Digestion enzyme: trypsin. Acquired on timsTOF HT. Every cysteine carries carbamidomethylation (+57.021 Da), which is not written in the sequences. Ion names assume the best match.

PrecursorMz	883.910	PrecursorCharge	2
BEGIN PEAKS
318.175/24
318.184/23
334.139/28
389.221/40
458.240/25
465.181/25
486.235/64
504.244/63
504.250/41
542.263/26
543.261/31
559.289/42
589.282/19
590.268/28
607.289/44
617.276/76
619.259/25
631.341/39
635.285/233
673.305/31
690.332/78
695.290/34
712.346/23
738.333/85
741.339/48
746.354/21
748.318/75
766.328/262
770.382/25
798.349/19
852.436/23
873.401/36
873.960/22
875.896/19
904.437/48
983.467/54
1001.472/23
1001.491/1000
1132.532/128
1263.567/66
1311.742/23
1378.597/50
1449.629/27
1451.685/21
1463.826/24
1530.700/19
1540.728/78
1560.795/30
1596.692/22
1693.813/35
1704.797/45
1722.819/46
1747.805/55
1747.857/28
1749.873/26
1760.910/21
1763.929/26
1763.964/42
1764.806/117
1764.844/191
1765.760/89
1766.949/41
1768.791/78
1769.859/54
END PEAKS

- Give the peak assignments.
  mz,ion
318.184,b3
334.139,int(FAD)
389.221,b4
465.181,int(FADM)
486.235,b5-H2O
504.244,b5
607.289,a6
617.276,b6-H2O
631.341,y5
635.285,b6
738.333,a7
748.318,b7-H2O
766.328,b7
904.437,y8
983.467,y9-H2O
1001.491,y9
1132.532,y10
1263.567,y11
1378.597,y12
1449.629,y13
1596.692,y14

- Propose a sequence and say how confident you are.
  GLFADMMPGTDEQLNK, probability 99%